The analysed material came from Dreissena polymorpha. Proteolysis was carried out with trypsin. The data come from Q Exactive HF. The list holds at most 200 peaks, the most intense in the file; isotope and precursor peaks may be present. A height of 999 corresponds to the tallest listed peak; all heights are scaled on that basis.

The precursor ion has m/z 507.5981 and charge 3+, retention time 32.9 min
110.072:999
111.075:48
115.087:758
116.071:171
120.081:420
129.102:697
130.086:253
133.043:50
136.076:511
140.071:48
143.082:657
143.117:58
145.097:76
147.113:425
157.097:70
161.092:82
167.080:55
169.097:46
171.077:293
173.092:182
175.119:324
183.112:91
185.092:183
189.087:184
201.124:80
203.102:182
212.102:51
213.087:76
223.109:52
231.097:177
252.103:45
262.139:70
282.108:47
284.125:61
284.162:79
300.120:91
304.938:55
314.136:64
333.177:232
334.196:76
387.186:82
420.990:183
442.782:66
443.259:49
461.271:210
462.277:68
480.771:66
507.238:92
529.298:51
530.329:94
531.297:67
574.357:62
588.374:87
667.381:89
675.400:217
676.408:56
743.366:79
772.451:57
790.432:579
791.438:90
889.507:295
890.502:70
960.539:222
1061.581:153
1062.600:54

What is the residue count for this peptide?
Peptide length = 15 residues.

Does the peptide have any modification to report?
No.

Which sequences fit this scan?
AASTETAVDTIKADK
Confidence: secure, 99%

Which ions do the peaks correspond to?
115.087 (a2); 129.102 (y1-H2O); 130.086 (y1-NH3); 143.082 (b2); 145.097 (internal TA-CO); 147.113 (y1); 161.092 (internal ST-CO); 171.077 (internal ST-H2O); 173.092 (internal TA); 189.087 (internal ST); 203.102 (internal TE-CO); 212.102 (b3-H2O); 213.087 (internal TE-H2O); 231.097 (internal TE); 262.139 (y2); 333.177 (y3); 387.186 (internal TAVD); 443.259 (y4-H2O); 461.271 (y4); 462.277 (y4 13C); 480.771 (y9++); 531.297 (y10++); 574.357 (y5); 675.400 (y6); 676.408 (y6 13C); 790.432 (y7); 791.438 (y7 13C); 889.507 (y8); 960.539 (y9); 1061.581 (y10)

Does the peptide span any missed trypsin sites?
Uncut after K12; total 1.